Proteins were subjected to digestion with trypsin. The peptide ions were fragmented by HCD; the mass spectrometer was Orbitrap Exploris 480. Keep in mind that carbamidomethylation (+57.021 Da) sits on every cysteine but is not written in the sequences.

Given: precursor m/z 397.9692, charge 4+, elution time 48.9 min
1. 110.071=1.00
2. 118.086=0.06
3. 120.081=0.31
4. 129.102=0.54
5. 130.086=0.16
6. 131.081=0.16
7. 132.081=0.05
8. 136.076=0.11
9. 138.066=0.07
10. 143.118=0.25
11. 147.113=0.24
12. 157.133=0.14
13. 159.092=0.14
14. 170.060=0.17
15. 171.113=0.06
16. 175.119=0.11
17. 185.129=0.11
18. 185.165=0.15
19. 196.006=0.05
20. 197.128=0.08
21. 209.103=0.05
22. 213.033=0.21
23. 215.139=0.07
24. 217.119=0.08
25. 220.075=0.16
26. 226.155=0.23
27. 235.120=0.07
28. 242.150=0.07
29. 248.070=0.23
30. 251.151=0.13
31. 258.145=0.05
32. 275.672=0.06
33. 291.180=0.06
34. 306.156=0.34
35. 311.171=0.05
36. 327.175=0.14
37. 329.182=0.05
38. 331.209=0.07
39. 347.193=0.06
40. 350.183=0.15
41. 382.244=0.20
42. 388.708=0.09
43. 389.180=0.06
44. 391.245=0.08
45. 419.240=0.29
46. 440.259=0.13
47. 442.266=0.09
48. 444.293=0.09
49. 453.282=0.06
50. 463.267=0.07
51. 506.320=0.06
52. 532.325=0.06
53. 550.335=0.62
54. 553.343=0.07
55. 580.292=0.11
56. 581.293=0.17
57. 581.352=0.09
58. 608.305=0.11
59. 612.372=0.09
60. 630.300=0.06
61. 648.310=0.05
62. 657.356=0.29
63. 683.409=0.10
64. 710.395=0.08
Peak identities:
110.07,imm H
143.12,a2
175.12,y1
444.29,y4
581.35,y5
710.40,y6
331.21,y3
171.11,b2
291.18,y5²⁺
Candidate peptides:
- AVNHSASLVEHLGVR, confident
Formula: C68H113N23O21
Theoretical neutral mass: 1587.8481 Da
Intensity explained: 19%
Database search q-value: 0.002
Neutral mass: 1587.848 Da
Stretches of unproven order: A1-V2, N3-V9, G13-V14